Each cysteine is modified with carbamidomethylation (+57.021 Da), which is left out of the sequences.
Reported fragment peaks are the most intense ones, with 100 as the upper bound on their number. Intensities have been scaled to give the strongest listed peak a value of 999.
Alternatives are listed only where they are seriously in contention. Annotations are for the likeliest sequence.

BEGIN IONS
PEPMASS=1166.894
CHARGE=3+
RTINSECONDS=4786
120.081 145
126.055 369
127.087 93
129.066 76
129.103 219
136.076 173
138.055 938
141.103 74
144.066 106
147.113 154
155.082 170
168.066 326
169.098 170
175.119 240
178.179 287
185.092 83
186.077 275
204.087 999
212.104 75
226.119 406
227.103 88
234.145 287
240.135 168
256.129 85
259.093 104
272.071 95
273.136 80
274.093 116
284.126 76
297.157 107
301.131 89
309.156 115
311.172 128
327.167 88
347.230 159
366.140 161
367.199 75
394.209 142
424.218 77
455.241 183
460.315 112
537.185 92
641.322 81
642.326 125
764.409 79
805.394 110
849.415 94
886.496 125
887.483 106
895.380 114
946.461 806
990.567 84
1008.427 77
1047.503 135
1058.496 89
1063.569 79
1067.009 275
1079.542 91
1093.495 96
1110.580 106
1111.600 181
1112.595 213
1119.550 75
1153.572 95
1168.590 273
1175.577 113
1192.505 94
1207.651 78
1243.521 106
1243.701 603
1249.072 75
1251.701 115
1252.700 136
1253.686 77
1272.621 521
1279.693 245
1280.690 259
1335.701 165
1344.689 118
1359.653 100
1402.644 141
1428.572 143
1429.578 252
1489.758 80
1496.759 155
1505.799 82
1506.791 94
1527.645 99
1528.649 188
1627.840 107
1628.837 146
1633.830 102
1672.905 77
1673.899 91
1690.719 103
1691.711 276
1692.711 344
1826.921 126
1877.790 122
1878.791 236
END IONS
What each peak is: 234.145 [y2] | 129.103 [y1-H2O] | 240.135 [b2-H2O] | 347.230 [y3] | 147.113 [y1] | 120.081 [imm. F] | 311.172 [b3-H2O] | 460.315 [y4] | 1506.791 [y16] | 1489.758 [y16-NH3]
Best candidate: KEAKSCDCLQ[Deamidated]GFQ[Deamidated]LTHSLGGGTDSGMGTLLISK (speculative) or KEAKSCDCLQ[Deamidated]GFQLTHSLGGGTDSGMGTLLISK as its M+1 isotope (speculative) or KEAKSCDCLQGFQ[Deamidated]LTHSLGGGTDSGMGTLLISK as its M+1 isotope (speculative)
Observed mass: 3497.660 Da

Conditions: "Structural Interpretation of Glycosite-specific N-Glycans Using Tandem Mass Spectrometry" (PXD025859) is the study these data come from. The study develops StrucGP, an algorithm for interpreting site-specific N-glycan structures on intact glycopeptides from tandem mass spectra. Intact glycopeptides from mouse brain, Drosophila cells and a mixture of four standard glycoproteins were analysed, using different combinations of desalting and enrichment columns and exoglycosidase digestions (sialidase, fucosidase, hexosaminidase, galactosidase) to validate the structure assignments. Experimental condition: organism: Mus musculus; material: brain; treatment: untreated; extract: MAX glycopeptide enrichment. The protease here was trypsin. Run on Orbitrap Fusion Lumos, fragmented with HCD.